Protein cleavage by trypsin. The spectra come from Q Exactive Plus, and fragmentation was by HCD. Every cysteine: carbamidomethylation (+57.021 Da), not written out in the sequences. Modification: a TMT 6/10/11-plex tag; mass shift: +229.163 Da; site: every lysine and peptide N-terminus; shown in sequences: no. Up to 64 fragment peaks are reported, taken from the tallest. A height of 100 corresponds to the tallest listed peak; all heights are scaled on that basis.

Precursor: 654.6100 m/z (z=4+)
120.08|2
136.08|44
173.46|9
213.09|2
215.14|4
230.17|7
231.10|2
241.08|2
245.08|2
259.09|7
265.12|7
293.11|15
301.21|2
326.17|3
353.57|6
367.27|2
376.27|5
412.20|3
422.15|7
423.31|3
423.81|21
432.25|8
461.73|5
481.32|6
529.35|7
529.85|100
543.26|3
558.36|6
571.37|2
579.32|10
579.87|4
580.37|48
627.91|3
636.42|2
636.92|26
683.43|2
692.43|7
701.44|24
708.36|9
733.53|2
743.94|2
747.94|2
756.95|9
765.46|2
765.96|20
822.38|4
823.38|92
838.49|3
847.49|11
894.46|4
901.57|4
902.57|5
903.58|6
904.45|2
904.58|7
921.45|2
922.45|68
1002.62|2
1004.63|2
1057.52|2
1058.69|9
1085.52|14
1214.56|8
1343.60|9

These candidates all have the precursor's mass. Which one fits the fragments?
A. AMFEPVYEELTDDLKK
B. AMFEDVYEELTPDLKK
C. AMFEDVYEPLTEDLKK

It is B, AMFEDVYEELTPDLKK. Matched b and y ions by option: 9 for A, 22 for B and 16 for C.

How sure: very high
Fragment annotation: 120.08 immonium F; 136.08 immonium Y; 213.09 internal-PD; 215.14 internal-LT; 230.17 whole tag; 231.10 internal-EE-CO; 241.08 internal-EE-H2O; 245.08 internal-ED; 259.09 internal-EE; 265.12 internal-YE-CO; 293.11 internal-YE; 301.21 b1; 326.17 internal-PDL; 353.57 y5 3+; 367.27 y2 2+; 376.27 y1; 422.15 internal-YEE; 423.81 y3 2+; 432.25 b2; 481.32 y4 2+; 529.85 y5 2+; 571.37 y6-H2O 2+; 579.32 b3; 580.37 y6 2+; 627.91 y7-H2O 2+; 636.92 y7 2+; 683.43 internal-PDLK; 692.43 y8-H2O 2+; 701.44 y8 2+; 708.36 b4; 733.53 y2; 756.95 y9-H2O 2+; 765.96 y9 2+; 823.38 b5; 838.49 y10-H2O 2+; 847.49 y10 2+; 894.46 a6; 904.45 b6-H2O; 922.45 b6; 1057.52 a7; 1058.69 y5; 1085.52 b7; 1214.56 b8; 1343.60 b9